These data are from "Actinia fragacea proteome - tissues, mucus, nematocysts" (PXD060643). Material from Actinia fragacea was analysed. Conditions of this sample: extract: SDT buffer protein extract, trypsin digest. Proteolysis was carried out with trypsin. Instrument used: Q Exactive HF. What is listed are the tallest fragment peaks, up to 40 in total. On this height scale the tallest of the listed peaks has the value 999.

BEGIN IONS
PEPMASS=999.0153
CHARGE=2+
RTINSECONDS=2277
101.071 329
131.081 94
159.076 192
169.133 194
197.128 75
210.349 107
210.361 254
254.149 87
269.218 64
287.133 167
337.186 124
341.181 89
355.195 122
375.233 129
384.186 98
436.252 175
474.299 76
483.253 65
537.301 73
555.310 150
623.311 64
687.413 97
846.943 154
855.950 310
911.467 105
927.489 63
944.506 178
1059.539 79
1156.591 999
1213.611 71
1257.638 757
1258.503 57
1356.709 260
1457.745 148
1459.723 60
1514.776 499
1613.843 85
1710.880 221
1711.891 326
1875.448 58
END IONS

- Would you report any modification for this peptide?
  No modification to report.

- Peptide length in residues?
  The peptide has 20 residues.

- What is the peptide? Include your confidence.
  1. SAQPVGTVTPDQEGGVVVTR (99%)

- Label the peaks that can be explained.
  1156.591 y11; 1257.638 y12; 1514.776 y15; 101.071 immonium Q; 1711.891 y17 M+1; 855.950 y17^2; 1356.709 y13; 1710.880 y17; 169.133 int. PV-CO; 159.076 b2; 944.506 y9; 287.133 b3; 846.943 y17-H2O^2; 555.310 int. PVGTVT; 1457.745 y14; 375.233 y3; 355.195 int. PVGT; 911.467 y18-NH3^2; 384.186 b4; 687.413 y7; 131.081 a2; 254.149 int. PVG; 1613.843 y16; 1059.539 y10; 474.299 y4; 197.128 int. PV; 483.253 b5; 623.311 b7-H2O; 927.489 y9-NH3

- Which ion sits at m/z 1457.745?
  The m/z 1457.745 peak is y14, meaning the last 14 residues (TVTPDQEGGVVVTR), charge 1+.

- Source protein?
  Band 4.1-like protein 1 (LOC116288924, A0A6P8HGD4, Actinia tenebrosa), residues 786 to 805.